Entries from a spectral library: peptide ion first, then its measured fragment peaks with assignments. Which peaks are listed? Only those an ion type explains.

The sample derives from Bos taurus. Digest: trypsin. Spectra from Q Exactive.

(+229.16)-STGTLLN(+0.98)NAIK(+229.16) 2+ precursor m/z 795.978
- 230.170 (100) (whole tag)
- 289.207 (10) (a1)
- 301.115 (4) (int. N(+0.98)NA)
- 317.202 (25) (b1)
- 376.276 (75) (y1)
- 390.255 (6) (a2)
- 418.249 (14) (b2)
- 475.272 (13) (b3)
- 489.359 (17) (y2)
- 548.323 (10) (a4)
- 558.307 (4) (b4-H2O)
- 560.396 (16) (y3)
- 576.319 (36) (b4)
- 657.414 (6) (y4-NH3)
- 661.410 (10) (a5)
- 671.395 (5) (b5-H2O)
- 674.440 (78) (y4)
- 689.403 (43) (b5)
- 786.973 (17) (p-H2O 2+)
- 787.470 (20) (p-NH3 2+)
- 789.467 (44) (y5)
- 802.488 (34) (b6)
- 902.552 (14) (y6)
- 917.515 (56) (b7)
- 1015.642 (5) (y7)
- 1031.560 (12) (b8)
- 1102.600 (12) (b9)
- 1173.708 (5) (y9)
- 1215.688 (9) (b10)
- 1274.744 (5) (y10)
Posterior probability: 0.99